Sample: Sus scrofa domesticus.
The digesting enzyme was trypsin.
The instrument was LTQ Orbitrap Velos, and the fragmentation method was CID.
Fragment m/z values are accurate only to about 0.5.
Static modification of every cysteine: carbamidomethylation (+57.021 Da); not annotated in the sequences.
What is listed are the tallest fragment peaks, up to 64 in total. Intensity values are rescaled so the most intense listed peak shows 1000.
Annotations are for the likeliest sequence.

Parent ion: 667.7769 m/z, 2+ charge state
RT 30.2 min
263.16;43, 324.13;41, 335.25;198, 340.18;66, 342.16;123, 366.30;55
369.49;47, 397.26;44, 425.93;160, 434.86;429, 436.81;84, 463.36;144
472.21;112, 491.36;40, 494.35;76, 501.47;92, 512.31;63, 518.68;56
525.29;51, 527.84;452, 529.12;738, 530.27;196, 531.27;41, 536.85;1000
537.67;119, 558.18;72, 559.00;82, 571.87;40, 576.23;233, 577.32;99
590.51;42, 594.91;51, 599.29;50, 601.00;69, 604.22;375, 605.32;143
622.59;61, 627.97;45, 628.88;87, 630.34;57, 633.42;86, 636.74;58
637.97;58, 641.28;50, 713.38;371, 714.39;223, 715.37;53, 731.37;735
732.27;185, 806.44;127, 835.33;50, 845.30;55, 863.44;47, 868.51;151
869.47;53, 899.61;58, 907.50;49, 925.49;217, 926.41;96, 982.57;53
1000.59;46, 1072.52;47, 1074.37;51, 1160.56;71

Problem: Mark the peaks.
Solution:
mz,ion
335.25,y2 +CR
472.21,y3 +H
529.12,y4 +G
731.37,y5 +W[+15.9949]
366.30,y5++
868.51,y6 +H
434.86,y6++
925.49,y7 +G
463.36,y7++
1072.52,y8 +F
536.85,y8++
263.16,b2 +FD
604.22,b5 +FGH
806.44,b6 +W[+15.9949]
863.44,b7 +G
1000.59,b8 +H
1160.56,b9 +C
512.31,y4-NH3
845.30,b7-H2O
982.57,b8-H2O
576.23,a5
530.27,y4 13C
605.32,b5 13C
732.27,y5 13C
869.47,y6 13C
926.41,y7 13C

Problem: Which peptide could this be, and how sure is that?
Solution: FDFGHW[+15.9949]GHCR (0.90)

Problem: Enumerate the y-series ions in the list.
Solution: y2, y3, y4, y5, y6, y7 and y8.

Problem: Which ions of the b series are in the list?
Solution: b2, b5, b6, b7, b8 and b9.